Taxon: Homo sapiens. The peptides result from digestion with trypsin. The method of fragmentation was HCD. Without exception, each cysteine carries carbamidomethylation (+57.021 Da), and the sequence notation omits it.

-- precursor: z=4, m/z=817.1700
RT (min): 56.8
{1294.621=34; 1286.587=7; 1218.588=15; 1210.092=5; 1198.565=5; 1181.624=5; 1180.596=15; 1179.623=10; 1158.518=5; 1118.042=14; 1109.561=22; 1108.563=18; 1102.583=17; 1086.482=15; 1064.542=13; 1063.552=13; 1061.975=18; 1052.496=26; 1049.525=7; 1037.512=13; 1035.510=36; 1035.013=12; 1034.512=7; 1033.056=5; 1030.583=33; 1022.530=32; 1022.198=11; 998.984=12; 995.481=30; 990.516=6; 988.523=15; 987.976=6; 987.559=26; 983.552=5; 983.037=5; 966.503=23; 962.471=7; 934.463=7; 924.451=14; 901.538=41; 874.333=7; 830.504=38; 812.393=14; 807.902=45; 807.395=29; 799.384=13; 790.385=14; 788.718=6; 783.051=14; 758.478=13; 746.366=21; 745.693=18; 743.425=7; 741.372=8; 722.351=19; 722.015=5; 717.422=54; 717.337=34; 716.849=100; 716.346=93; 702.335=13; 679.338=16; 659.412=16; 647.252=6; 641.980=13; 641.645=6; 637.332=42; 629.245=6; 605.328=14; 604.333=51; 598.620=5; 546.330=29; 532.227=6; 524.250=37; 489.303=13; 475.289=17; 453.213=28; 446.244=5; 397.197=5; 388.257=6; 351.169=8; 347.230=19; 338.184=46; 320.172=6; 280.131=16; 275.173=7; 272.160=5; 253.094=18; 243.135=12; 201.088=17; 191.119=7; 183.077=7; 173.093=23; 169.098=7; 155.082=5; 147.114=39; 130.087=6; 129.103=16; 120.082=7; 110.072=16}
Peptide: EAPAPEAESKQTEKDPGVQ[+0.9840]ELEALIDTIQK
Match confidence: 40%
Other candidates: EAPAPEAESKQTEKDPGVQELEALIDTIQK isolated at M+1 [25%]; EAPAPEAESKQ[+0.9840]TEKDPGVQELEALIDTIQK [20%]
Protein: EF-hand domain-containing protein 1 (EFHC1, Q5JVL4)
Ions assigned (first sequence): 147.11: y1 | 275.17: y2 | 388.26: y3 | 489.30: y4 | 604.33: y5 | 717.42: y6 | 830.50: y7 | 901.54: y8 | 1030.58: y9 | 966.50: y26(3+) | 1022.53: y28(3+) | 201.09: b2 | 1218.59: b23(2+) | 129.10: y1-H2O | 130.09: y1-NH3 | 183.08: b2-H2O | 280.13: b3-H2O | 351.17: b4-H2O | 924.45: b18-NH3(2+) | 173.09: a2